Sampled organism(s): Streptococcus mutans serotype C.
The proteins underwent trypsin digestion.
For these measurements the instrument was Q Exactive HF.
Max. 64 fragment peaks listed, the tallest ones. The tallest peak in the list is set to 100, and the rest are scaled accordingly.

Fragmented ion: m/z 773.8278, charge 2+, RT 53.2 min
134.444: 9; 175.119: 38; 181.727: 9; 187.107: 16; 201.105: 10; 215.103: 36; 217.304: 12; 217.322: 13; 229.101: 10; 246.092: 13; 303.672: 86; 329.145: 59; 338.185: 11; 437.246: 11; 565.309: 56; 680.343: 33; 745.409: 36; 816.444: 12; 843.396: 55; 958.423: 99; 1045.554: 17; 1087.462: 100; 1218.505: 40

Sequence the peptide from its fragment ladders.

The precursor is at m/z 773.8278, its charge is 2+, and its neutral mass is 1545.641 Da.

For the y series, read from the C-terminus and start from water plus a proton (19.018):
y1 175.119: +156.101 = R
y2 338.185: +163.066 = Y
y3 437.246: +99.061 = V
y4 565.309: +128.063 = Q
y5 680.343: +115.034 = D
y6 843.396: +163.053 = Y
y7 958.423: +115.027 = D
y8 1087.462: +129.039 = E
y9 1218.505: +131.043 = M
Beyond the last y ion, up to the whole peptide (MH+): 328.14 = an unassigned stretch

b series, read from the N-terminus, starting from a proton (1.007):
b2 215.103: +214.096 = a gap consistent with D + V
b3 329.145: +114.042 = N

Sequence with mass gaps: <214.096>NMEDYDQVYR.

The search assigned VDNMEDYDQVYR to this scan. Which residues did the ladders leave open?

VD accounts for the 214.096 gap (calc. 214.095).
Calculated mass 1545.641 Da; observed 1545.641 Da.

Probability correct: 0.99
Peak labels: 175.119 is y(1) | 187.107 is a(2) | 215.103 is b(2) | 246.092 is int. NM | 329.145 is b(3) | 338.185 is y(2) | 437.246 is y(3) | 565.309 is y(4) | 680.343 is y(5) | 843.396 is y(6) | 958.423 is y(7) | 1087.462 is y(8) | 1218.505 is y(9)